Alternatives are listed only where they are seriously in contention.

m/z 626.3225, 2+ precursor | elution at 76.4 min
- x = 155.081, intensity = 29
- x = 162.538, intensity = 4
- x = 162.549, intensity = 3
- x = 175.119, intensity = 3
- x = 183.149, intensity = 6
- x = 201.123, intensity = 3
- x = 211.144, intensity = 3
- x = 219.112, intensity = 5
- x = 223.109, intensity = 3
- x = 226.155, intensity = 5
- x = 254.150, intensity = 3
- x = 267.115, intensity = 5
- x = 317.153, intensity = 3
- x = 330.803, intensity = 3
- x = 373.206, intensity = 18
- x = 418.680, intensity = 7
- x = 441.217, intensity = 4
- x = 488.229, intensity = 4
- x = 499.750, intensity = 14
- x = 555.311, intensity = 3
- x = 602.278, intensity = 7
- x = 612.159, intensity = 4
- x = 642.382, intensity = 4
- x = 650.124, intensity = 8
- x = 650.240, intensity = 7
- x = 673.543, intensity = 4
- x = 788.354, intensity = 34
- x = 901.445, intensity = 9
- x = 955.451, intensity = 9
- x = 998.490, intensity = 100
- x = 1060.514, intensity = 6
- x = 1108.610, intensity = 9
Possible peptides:
1. GPVPLWNDPEK, probability 99%
Precursor error: +0.7 ppm; Explained intensity: 71%; Precursor neutral mass: 1250.630 Da; Residues whose order the peaks leave open: G1-P2, P9-K11
Fragment assignments: 373.21: y3; 488.23: y4; 602.28: y5; 788.35: y6; 901.45: y7; 998.49: y8; 499.75: y8(2+); 155.08: b2; 254.15: b3; 226.16: a3; 183.15: PL-CO internal; 211.14: PL internal

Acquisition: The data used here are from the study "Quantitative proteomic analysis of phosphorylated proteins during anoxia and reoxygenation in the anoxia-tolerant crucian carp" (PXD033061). organism=Carassius carassius. Sample conditions: material: brain; extract: phosphopeptides (TiO2 enrichment). The enzyme used for digestion was trypsin. The experiment used Q Exactive as its mass spectrometer.